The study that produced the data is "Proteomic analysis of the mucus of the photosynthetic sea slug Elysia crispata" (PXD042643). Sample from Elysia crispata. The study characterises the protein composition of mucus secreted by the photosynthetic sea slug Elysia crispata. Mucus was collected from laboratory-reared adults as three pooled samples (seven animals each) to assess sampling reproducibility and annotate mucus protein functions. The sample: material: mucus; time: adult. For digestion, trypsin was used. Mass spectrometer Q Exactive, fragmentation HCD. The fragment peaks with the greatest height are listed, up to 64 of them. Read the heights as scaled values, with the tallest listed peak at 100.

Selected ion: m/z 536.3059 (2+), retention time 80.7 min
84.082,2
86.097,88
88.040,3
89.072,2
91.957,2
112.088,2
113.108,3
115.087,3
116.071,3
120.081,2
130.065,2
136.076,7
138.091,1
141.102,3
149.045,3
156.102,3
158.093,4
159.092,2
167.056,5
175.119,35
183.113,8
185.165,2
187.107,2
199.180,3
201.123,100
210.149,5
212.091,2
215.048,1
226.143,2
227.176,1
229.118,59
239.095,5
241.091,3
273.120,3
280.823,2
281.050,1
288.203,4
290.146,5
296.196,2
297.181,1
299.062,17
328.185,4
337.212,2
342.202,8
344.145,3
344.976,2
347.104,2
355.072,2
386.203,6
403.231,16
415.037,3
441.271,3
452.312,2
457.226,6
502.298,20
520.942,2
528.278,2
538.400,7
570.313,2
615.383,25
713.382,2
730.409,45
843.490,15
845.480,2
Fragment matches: 175.12 is y1+ +R, 290.15 is y2+ +D, 403.23 is y3+ +L, 502.30 is y4+ +V, 615.38 is y5+ +L, 730.41 is y6+ +D, 843.49 is y7+ +I, 229.12 is b2+ +DL, 342.20 is b3+ +I, 457.23 is b4+ +D, 570.31 is b5+ +L, 158.09 is y1-NH3+, 273.12 is y2-NH3+, 386.20 is y3-NH3+, 713.38 is y6-NH3+, 88.04 is a1+, 201.12 is a2+, 199.18 is int. LI-CO, 227.18 is int. LI, 328.19 is int. DLV, 441.27 is int. IDLV, 86.10 is imm. L/I, 112.09 is imm. R-NH3
Best hit: DLIDLVLDR (prob. 0.98)
Intensity explained: 78%
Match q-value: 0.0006
Protein match: Tubulin alpha chain (RRG08_033861, A0AAE1EBN2)
Location: 113-121
Order taken from the database: D1-L2